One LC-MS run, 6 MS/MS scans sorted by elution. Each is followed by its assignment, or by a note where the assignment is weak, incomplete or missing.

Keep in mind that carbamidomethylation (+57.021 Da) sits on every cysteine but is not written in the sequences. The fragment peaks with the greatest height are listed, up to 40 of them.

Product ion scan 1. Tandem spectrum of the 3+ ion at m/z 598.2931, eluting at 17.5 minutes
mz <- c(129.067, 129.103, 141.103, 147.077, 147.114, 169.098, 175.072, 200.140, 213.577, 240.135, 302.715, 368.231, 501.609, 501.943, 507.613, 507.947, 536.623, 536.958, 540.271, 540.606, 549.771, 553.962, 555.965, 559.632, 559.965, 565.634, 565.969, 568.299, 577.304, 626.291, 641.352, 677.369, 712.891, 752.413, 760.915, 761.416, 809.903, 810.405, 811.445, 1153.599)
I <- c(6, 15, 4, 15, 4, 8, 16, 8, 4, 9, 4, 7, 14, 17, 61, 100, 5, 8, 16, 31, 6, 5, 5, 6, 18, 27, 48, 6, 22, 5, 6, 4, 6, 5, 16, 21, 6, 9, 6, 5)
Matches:
* SSPAAKPGSTPSRPSS[Phospho]AK, outside chance
* SSPAAKPGSTPS[Phospho]RPSSAK, outside chance
* SSPAAKPGSTPSRPS[Phospho]SAK, outside chance
* SSPAAKPGST[Phospho]PSRPSSAK, outside chance
What each peak is (best match):
129.103 y1-H2O
147.077 a2
147.114 y1
175.072 b2
200.140 y2-H2O
240.135 int(PAA)
368.231 int(PAAK)
540.271 y16+++
540.606 y16+++ isotope
565.634 parent-H3PO4+++
565.969 parent-H3PO4+++ isotope
577.304 y12-H3PO4++
626.291 y12++
641.352 y13-H3PO4++
760.915 y16-H3PO4++
761.416 y16-H3PO4++ isotope
809.903 y16++
810.405 y16++ isotope
811.445 y8-H3PO4
1153.599 y12-H3PO4

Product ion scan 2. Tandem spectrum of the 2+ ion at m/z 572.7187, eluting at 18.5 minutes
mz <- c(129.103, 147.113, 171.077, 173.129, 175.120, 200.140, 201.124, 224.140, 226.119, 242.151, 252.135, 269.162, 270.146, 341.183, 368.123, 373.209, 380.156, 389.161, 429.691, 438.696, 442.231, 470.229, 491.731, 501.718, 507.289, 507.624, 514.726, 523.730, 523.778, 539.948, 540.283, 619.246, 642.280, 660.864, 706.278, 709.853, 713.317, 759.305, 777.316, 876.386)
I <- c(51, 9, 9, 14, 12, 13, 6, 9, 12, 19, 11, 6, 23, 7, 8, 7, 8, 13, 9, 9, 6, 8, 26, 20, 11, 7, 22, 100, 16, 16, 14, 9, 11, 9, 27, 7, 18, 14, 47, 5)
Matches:
* S[Phospho]TVASCM[Oxidation]HR, uncertain
* ST[Phospho]VASCM[Oxidation]HR, uncertain
What each peak is (best match):
171.077 b2-H3PO4
173.129 int(TV-CO)
175.120 y1
201.124 int(TV)
270.146 b3-H3PO4
341.183 b4-H3PO4
368.123 b3
380.156 y6-H2O++
389.161 y6++
429.691 y7-H2O++
438.696 y7++
523.730 parent-H3PO4++
619.246 y4
642.280 y5-CH4SO
706.278 y5
713.317 y6-CH4SO
759.305 y6-H2O
777.316 y6
876.386 y7

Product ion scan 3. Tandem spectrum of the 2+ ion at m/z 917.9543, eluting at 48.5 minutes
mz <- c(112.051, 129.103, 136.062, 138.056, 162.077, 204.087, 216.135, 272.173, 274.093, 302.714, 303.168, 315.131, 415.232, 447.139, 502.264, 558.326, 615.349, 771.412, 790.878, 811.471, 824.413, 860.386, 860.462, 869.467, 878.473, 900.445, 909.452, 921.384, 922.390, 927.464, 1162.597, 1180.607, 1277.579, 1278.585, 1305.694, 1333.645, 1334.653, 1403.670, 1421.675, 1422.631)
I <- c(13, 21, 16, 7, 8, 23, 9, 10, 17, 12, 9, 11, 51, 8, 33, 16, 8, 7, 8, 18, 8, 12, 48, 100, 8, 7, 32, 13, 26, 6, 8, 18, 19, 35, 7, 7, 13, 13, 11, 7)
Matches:
* VGVSSKPDSS[Phospho]PVLSPGNK, favoured
* VGVSSKPDS[Phospho]SPVLSPGNK, outside chance
What each peak is (best match):
129.103 a2
303.168 int(SSK)
415.232 y4
502.264 y5
558.326 b6
615.349 y6
811.471 y8
1277.579 y12
1333.645 b13

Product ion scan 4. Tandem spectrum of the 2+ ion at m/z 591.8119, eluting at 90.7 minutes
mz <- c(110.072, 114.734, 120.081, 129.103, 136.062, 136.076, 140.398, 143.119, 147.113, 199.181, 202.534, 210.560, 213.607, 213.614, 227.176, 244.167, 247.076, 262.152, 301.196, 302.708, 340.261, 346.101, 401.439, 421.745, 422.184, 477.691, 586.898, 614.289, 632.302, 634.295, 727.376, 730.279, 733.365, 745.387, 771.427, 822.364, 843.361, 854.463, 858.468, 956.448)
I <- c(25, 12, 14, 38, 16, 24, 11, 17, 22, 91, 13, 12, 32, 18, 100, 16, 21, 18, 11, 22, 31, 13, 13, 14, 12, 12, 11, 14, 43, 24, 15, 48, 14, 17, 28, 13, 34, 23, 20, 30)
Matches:
* LLLLGTSNS[Phospho]GK, uncertain
* LLLLGTS[Phospho]NSGK, outside chance
* LLLLGT[Phospho]SNSGK, outside chance
What each peak is (best match):
129.103 y1-H2O
147.113 y1
199.181 a2
227.176 b2
340.261 b3
422.184 y8++
632.302 y7-H3PO4
730.279 y7
745.387 y8-H3PO4
843.361 y8
858.468 y9-H3PO4
956.448 y9

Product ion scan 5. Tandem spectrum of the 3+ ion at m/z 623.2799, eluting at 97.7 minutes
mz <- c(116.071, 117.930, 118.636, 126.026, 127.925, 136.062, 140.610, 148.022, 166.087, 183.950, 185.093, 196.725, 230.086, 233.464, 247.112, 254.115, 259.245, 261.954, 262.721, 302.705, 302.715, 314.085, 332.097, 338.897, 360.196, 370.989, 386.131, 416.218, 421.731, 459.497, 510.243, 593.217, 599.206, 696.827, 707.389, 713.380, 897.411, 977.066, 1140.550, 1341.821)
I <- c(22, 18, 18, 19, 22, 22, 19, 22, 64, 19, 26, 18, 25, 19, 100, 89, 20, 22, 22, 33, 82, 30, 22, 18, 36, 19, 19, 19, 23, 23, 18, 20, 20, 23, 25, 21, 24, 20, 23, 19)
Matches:
* VM[Oxidation]IPTAPHTEYIESS[Phospho]P, favoured
* VM[Oxidation]IPTAPHT[Phospho]EYIESSP, outside chance
* VM[Oxidation]IPTAPHTEYIES[Phospho]SP, outside chance
What each peak is (best match):
116.071 y1
185.093 y2-H3PO4
247.112 b2
360.196 b3

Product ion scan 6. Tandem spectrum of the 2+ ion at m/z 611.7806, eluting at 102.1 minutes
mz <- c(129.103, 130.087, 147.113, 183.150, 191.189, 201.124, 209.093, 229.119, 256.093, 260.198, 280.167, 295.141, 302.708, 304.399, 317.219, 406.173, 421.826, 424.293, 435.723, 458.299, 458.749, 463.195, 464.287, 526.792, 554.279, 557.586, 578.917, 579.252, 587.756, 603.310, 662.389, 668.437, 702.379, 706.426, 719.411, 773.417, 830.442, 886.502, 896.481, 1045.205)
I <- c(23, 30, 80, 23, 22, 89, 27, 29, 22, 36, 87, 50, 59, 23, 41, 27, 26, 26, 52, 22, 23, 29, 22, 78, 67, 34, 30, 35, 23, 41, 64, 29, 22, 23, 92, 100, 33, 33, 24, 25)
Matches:
* [Gln->pyro-Glu]-QPS[Phospho]QGPTFGIK, secure
What each peak is:
129.103 y1-H2O
130.087 y1-NH3
147.113 y1
209.093 b2
260.198 y2
317.219 y3
406.173 b4-H3PO4
458.749 y9-H3PO4++
463.195 b5-H3PO4
464.287 y4
662.389 y6
702.379 y7-NH3
719.411 y7
830.442 y8-NH3

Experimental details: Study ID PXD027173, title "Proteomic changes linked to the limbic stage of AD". Sample species: Homo sapiens. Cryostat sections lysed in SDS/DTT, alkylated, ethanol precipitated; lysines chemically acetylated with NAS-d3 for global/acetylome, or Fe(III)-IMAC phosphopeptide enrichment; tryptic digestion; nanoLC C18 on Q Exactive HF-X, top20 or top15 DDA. Recorded for this sample: material: brain tissue, perirhinal cortex; clinical group: Alzheimer's disease (Braak stage III-IV); extract: Fe(III)-IMAC phosphopeptide enrichment. The enzyme used for digestion was trypsin. Fragmentation mode: HCD.